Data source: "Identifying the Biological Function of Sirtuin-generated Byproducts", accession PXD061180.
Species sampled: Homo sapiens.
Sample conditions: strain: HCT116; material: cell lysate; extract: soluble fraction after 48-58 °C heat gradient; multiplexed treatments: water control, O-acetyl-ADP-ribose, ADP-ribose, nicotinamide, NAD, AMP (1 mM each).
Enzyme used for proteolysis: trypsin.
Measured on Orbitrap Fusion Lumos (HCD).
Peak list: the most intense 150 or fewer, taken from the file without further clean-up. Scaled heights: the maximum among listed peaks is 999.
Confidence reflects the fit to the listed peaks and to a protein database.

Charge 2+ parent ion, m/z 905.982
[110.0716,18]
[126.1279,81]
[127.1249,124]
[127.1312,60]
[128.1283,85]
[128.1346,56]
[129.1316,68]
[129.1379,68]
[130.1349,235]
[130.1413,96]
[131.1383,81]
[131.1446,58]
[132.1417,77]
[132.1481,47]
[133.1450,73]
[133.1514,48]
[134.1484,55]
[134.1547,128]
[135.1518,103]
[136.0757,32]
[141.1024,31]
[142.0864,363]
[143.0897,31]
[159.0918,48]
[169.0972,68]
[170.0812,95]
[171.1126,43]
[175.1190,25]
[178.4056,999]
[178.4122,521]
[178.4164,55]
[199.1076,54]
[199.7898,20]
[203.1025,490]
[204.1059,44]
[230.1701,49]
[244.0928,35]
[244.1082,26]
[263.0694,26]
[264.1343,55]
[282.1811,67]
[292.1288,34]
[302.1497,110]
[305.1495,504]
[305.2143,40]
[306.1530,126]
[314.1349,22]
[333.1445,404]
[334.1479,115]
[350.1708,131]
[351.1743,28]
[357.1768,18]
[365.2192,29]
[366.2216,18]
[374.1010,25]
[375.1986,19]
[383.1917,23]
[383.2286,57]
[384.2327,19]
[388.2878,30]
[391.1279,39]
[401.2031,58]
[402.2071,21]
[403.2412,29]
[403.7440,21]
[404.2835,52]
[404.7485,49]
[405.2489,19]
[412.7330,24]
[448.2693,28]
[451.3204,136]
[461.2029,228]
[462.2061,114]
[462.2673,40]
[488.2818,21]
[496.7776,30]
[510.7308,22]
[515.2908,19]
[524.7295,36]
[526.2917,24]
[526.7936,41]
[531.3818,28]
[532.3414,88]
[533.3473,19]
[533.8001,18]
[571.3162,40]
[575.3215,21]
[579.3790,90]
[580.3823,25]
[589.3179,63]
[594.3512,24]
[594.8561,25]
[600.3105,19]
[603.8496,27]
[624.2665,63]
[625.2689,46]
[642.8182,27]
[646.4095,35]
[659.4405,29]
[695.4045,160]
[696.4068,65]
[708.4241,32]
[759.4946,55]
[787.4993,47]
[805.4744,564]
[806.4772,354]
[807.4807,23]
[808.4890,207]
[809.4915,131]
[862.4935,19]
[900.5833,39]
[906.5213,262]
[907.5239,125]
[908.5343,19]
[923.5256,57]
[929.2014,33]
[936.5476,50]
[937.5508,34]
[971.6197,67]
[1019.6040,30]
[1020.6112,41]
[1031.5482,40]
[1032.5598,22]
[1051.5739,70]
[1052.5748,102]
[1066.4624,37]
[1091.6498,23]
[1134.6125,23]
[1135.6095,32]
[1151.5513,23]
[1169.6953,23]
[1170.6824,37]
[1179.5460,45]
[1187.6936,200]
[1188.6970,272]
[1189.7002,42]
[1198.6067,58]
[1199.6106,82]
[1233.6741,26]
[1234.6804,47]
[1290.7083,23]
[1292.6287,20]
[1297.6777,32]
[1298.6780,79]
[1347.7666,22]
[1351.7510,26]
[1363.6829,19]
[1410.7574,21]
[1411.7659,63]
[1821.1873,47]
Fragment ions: [(203.1025, "y2"), (401.2031, "y4"), (404.2835, "b1"), (532.3414, "b2"), (695.4045, "b3"), (808.4890, "b4"), (936.5476, "b5"), (1051.5739, "b6"), (1198.6067, "b7"), (1297.6777, "b8"), (1410.7574, "b9"), (383.1917, "y4-H2O"), (1134.6125, "b7-CH4SO"), (1233.6741, "b8-CH4SO"), (136.0757, "Imm-Y"), (305.2143, "cleaved tag"), (126.1279, "reporter"), (127.1249, "reporter"), (127.1312, "reporter"), (128.1283, "reporter"), (128.1346, "reporter"), (129.1316, "reporter"), (129.1379, "reporter"), (130.1349, "reporter"), (130.1413, "reporter"), (131.1383, "reporter"), (131.1446, "reporter"), (132.1417, "reporter"), (132.1481, "reporter"), (133.1450, "reporter"), (133.1514, "reporter"), (134.1484, "reporter"), (134.1547, "reporter"), (135.1518, "reporter"), (204.1059, "y2 iso1"), (402.2071, "y4 iso1"), (533.3473, "b2 iso1"), (696.4068, "b3 iso1"), (809.4915, "b4 iso1"), (937.5508, "b5 iso1"), (1199.6106, "b7 iso1")]
Top hit: (tmtpro)-VQYIQDM(ox)VLPTPS
Estimated confidence: 99%
Formula: C75[13C]7H132N16[15N]2O25S | Theoretical neutral mass: 1809.9507 Da | Share of listed intensity explained: 28% | Bonds covered: 10 of 12 | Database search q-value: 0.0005 | Source protein: Serine/threonine-protein phosphatase 4 regulatory subunit 3A (PPP4R3A, Q6IN85) | Residues: 267-279 | Species: Homo sapiens | Peptide ends: one end was not made by the enzyme